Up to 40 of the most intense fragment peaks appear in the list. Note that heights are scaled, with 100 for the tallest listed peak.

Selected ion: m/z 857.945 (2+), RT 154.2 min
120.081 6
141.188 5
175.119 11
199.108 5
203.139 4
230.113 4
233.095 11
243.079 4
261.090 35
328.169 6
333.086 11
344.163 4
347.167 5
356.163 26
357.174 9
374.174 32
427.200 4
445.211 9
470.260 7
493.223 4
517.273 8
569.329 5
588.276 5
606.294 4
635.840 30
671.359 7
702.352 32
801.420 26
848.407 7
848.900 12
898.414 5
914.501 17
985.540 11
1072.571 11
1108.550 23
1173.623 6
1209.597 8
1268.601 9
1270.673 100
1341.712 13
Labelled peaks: y(1) 175.119 | y(3) 347.167 | y(5) 517.273 | y(7) 702.352 | y(8) 801.420 | y(9) 914.501 | y(10) 985.540 | y(11) 1072.571 | y(12) 1173.623 | y(13) 1270.673 | y(13)^2 635.840 | y(14) 1341.712 | y(14)^2 671.359 | b(2) 261.090 | b(3) 374.174 | b(4) 445.211 | b(2)-H2O 243.079 | b(3)-H2O 356.163 | b(4)-H2O 427.200 | a(2) 233.095 | internal PT 199.108 | internal APTS 357.174 | internal PTSAI 470.260 | internal PTSAIV 569.329
Peptide matches:
1) EMLAPTSAIVGQGLGDR (0.99)
Mods: none
Chemical formula: C72H123N21O25S
Calculated monoisotopic mass: 1713.8720 Da
Precursor neutral mass: 1713.875 Da
Order taken from the database: E1-M2, G11-Q12, G13-L14, G15-D16

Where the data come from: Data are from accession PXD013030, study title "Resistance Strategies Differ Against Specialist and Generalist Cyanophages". Protein cleavage by trypsin. Instrument: Q Exactive, HCD.